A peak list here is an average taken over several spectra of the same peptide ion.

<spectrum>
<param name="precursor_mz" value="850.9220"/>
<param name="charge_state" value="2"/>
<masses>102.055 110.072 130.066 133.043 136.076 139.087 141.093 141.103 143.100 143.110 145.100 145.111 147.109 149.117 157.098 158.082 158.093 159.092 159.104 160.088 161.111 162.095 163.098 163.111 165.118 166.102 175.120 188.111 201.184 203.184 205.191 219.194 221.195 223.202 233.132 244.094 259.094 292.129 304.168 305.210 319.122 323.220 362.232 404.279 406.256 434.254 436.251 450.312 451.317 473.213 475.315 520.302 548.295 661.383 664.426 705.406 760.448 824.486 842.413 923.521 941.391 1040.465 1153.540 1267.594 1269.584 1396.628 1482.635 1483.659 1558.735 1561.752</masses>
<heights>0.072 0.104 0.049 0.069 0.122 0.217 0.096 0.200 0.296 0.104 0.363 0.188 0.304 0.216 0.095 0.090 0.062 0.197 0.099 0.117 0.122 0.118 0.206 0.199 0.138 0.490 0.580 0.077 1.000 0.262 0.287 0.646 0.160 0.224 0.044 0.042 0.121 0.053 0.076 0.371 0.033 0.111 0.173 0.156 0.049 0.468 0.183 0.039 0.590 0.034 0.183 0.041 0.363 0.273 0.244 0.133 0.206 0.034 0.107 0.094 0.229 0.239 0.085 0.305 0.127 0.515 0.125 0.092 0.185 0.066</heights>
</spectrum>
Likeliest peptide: [iTRAQ8plex]-ENIVYQC[Carbamidomethyl]WER, 99%
Elemental formula: C68[13C]7H113N20[15N]O22S
Theoretical neutral mass: 1699.8295 Da
Share of listed intensity explained: 29%
Taxon: Escherichia coli
Order not fixed by the main ion series: Q6-W8
Fragment annotation:
- y1, 175.120
- y2, 304.168
- y6, 941.391
- y7, 1040.465
- y8, 1153.540
- y9, 1267.594
- b1, 434.254
- b2, 548.295
- b3, 661.383
- b4, 760.448
- b5, 923.521
- y1-NH3, 158.093
- y3-NH3, 473.213
- a1, 406.256
- a2, 520.302
- prec-NH3(2+), 842.413
- E immonium, 102.055
- C(cam) immonium, 133.043
- Y immonium, 136.076
- W immonium, 159.092
- cleaved tag, 305.210

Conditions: The biological material was derived from Escherichia coli. The data were collected using HCD fragmentation.